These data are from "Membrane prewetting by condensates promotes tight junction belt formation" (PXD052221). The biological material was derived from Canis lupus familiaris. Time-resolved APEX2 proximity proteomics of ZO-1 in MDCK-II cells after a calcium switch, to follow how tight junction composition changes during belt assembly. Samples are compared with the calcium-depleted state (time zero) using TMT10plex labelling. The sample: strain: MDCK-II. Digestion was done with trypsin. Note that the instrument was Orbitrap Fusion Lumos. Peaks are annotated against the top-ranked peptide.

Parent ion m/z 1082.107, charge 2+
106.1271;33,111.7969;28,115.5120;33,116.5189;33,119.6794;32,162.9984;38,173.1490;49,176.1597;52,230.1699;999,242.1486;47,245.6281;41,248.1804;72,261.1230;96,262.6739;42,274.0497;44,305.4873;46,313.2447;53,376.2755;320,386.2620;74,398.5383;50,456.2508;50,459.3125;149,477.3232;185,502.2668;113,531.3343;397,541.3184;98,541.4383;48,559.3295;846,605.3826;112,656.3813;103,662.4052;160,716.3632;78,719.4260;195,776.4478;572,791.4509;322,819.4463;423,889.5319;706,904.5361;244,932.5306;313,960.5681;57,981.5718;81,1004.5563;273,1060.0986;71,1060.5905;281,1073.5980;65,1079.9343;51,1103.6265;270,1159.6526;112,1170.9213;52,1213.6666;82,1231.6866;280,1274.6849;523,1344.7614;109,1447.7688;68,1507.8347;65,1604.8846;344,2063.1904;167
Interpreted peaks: y1 = 376.2755, y2 = 477.3232, y3 = 605.3826, y4 = 662.4052, y5 = 719.4260, y6 = 776.4478, y7 = 889.5319, y8 = 1004.5563, y9 = 1103.6265, y10 = 1231.6866, y11 = 1344.7614, y12 = 1507.8347, y13 = 1604.8846, b2 = 559.3295, b3 = 656.3813, b4 = 819.4463, b5 = 932.5306, b6 = 1060.5905, b7 = 1159.6526, b8 = 1274.6849, y2-H2O = 459.3125, y10-H2O = 1213.6666, b2-H2O = 541.3184, a2 = 531.3343, a4 = 791.4509, a5 = 904.5361, precursor-NH3++ = 1073.5980, int(IQ) = 242.1486, int(PY) = 261.1230, int(PYIQ) = 502.2668, int(PYIQVD) = 716.3632, intact tag = 230.1699
Proposed sequence: (tmt)-TK(succ)PYIQVDIGGGQTK(tmt)
ID confidence: 90%
PTMs: a TMT 6/10/11-plex tag on the N-terminus, succinylation on K2 and a TMT 6/10/11-plex tag on K15; Calculated monoisotopic mass: 2162.1989 Da; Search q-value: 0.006; Protein match: Endoplasmic reticulum chaperone BIP (HSPA5, A0A8C0MIT4); Residues: 124-138; Species: Canis lupus; Residues whose order the peaks leave open: T1-K2